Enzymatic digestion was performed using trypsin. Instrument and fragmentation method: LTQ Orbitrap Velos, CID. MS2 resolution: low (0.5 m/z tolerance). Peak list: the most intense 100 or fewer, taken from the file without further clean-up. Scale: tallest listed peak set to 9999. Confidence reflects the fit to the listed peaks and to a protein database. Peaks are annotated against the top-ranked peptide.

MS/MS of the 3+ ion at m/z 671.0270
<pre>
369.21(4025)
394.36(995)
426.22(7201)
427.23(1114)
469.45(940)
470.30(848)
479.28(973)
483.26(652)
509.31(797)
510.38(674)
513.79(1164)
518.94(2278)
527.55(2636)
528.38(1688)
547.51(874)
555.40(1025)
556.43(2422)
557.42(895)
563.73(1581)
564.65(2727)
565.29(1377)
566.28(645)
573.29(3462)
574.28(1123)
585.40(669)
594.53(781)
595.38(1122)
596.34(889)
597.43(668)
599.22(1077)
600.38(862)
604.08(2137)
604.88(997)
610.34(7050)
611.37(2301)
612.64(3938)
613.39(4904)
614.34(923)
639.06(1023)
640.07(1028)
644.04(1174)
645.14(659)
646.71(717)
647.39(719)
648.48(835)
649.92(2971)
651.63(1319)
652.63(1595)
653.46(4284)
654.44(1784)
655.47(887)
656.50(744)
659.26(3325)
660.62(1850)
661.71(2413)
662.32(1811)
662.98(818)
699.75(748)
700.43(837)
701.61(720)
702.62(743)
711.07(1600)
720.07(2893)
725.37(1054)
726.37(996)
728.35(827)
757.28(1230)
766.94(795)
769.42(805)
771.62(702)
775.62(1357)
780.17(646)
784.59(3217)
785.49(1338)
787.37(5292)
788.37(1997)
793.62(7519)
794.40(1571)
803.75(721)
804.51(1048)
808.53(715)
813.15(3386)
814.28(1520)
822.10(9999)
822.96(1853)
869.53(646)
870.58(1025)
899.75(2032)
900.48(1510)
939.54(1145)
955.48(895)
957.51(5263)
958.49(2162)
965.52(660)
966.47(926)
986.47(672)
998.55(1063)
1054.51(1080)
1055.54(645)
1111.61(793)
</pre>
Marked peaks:
369.21: y(3)
426.22: y(4)
573.29: y(5)
787.37: y(7)
394.36: y(7)++
900.48: y(8)
957.51: y(9)
479.28: y(9)++
651.63: y(13)++
955.48: b(9)
1054.51: b(10)
1111.61: b(11)
556.43: b(11)++
612.64: b(12)++
720.07: b(14)++
793.62: b(15)++
822.10: b(16)++
870.58: b(17)++
769.42: y(7)-H2O
784.59: b(15)-H2O++
813.15: b(16)-H2O++
427.23: y(4) isotope
574.28: y(5) isotope
788.37: y(7) isotope
958.49: y(9) isotope
1055.54: b(10) isotope
Proposed peptide: LKEQNPGSTVGILTM(+15.99)GPPR
ID confidence: near certain
Mods: oxidation on M15 | Chemical formula: C86H147N25O28S | Calculated monoisotopic mass: 2010.0568 Da | Share of listed intensity explained: 42% | Backbone bonds with an ion: 9 of 18 | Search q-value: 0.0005 | Neutral mass: 2010.059 Da | Order taken from the database: L1-P6, G7-T9, L13-T14, P18-R19